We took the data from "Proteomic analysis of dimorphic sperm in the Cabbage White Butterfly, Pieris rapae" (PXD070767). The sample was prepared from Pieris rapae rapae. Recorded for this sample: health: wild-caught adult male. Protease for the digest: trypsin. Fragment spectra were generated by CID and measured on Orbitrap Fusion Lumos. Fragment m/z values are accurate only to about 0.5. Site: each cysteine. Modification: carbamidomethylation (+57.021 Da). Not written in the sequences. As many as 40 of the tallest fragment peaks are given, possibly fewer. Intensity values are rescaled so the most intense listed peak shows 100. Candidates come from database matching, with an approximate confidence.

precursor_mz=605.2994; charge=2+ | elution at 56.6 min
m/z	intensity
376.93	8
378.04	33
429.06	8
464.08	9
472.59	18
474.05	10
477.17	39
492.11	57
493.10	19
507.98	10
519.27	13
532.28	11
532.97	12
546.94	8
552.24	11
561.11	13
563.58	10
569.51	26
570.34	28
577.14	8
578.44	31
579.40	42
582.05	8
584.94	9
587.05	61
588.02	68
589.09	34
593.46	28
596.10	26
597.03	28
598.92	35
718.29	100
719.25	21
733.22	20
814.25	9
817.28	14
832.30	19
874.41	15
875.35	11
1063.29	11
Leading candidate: GDYGVIQVCAK (very high)
PTMs: only the fixed ones
Monoisotopic mass: 1208.5860 Da
Precursor mass error: -1.4 ppm
Explained intensity: 45%
Cleavages seen: 7 of 10
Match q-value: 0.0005
Protein: Sugar phosphate phosphatase (PMACD_LOCUS10249, A0A821UE43)
Position in protein: 563-573
Order not shown by the fragments: G1-D2, I6-Q7, C9-A10
Labelled peaks:
ion	m/z
y3	378.04
a5	464.08
b5-H2O	474.05
y4	477.17
b5	492.11
b5 isotope	493.10
y9++	519.27
prec-H2O++	596.10
y6	718.29
y6 isotope	719.25
b7	733.22
b8-H2O	814.25
y7	817.28
b8	832.30
y8	874.41
y8 isotope	875.35
b10	1063.29